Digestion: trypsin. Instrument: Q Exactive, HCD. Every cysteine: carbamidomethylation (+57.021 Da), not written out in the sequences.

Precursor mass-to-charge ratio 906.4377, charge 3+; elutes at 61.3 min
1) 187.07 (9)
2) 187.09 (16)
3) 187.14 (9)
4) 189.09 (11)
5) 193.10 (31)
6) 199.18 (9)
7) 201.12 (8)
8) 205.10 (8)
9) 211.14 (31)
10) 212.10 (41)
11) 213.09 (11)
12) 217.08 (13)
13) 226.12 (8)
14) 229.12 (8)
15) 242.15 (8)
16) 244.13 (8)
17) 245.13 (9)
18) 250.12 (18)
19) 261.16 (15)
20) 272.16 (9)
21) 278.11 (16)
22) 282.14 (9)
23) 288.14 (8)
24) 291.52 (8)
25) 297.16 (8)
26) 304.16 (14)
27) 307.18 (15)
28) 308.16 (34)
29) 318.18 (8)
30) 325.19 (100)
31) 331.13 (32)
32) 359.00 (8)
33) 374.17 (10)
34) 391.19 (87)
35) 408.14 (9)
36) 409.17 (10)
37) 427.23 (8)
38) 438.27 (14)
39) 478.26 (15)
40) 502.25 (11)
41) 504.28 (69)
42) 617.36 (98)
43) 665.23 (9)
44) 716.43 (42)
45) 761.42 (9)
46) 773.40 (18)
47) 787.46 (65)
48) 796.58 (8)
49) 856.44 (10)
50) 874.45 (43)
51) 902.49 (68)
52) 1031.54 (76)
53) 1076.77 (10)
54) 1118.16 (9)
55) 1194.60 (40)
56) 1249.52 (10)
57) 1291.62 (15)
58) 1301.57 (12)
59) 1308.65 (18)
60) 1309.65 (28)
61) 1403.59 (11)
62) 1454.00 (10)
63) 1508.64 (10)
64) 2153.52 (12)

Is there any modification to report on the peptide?
No.

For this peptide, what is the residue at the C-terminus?
The residue is arginine (R).

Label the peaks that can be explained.
187.07 [int(EG)], 189.09 [int(SE-CO)], 201.12 [int(LS)], 205.10 [int(GF)], 211.14 [int(PL)], 212.10 [b2], 217.08 [int(SE)], 244.13 [y4-NH3++], 250.12 [int(YN-CO)], 278.11 [int(YN)], 288.14 [int(TW)], 304.16 [y2], 307.18 [b3-H2O], 308.16 [b3-NH3], 318.18 [int(IGF)], 325.19 [b3], 374.17 [y3-NH3], 391.19 [y3], 408.14 [int(YED)], 438.27 [b4], 478.26 [b5-NH3], 504.28 [y4], 617.36 [y5], 716.43 [y6], 773.40 [b7], 787.46 [y7], 856.44 [b8-H2O], 874.45 [b8], 902.49 [y8], 1031.54 [y9], 1194.60 [y10], 1291.62 [y11-NH3], 1308.65 [y11], 1309.65 [y11 M+1]

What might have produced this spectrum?
NPLIGFMTWEGYNYEDAVLLSER [99%]

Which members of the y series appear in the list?
y2, y3, y4, y5, y6, y7, y8, y9, y10 and y11.